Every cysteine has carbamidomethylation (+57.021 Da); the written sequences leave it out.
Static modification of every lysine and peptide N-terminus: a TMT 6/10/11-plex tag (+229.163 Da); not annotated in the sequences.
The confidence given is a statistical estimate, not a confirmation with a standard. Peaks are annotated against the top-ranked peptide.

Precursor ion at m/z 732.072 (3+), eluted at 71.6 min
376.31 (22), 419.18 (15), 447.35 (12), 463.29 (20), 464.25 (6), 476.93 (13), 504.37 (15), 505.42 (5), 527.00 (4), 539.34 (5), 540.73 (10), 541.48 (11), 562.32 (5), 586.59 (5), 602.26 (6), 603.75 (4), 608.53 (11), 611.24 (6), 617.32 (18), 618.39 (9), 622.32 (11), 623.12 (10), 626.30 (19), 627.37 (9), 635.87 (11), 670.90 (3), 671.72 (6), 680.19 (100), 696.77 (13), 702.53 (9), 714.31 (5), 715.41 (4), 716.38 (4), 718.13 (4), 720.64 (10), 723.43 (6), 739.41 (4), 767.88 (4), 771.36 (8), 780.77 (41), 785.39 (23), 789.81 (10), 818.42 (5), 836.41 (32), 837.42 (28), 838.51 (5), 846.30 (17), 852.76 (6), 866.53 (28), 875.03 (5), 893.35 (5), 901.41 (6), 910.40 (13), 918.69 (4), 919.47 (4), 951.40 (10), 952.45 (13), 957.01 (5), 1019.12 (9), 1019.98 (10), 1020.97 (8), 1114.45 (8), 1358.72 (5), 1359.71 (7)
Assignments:
y1 376.31
y2 463.29
y3 626.30
y4 739.41
y5 836.41
y6 951.40
y7 1114.45
b3 611.24
b6 952.45
b6++ 476.93
b7++ 540.73
b9 1358.72
b9++ 680.19
b11++ 785.39
b12++ 866.53
b13++ 910.40
y5-H2O 818.42
b5++ or y5++ 419.18
b8++ or y8++ 622.32
y2 isotope 464.25
y3 isotope 627.37
Rank 1: MLHLIDQYDPLYSK
Conf.: near certain
Modified residues: only the fixed ones
Monoisotopic mass: 2193.1910 Da
Intensity explained: 50%
Cleavages seen: 9 of 13
Species: Homo sapiens

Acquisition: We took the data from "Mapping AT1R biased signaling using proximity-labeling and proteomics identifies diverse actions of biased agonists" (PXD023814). Species: Homo sapiens. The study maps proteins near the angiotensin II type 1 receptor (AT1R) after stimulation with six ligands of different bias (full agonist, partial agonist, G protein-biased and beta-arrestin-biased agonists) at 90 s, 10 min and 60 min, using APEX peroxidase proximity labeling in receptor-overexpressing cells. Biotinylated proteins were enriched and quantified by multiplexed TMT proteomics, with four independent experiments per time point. Recorded for this sample: material: cells (streptavidin-enriched proximity-labeled proteins); genotype: doxycycline-inducible AT1R-APEX overexpression; extract: biotin-streptavidin enrichment; method: TMT multiplexed labeling, Orbitrap. Digestion was done with trypsin. Peptide fragmentation: CID. Expect fragment mass errors of up to 0.5 m/z.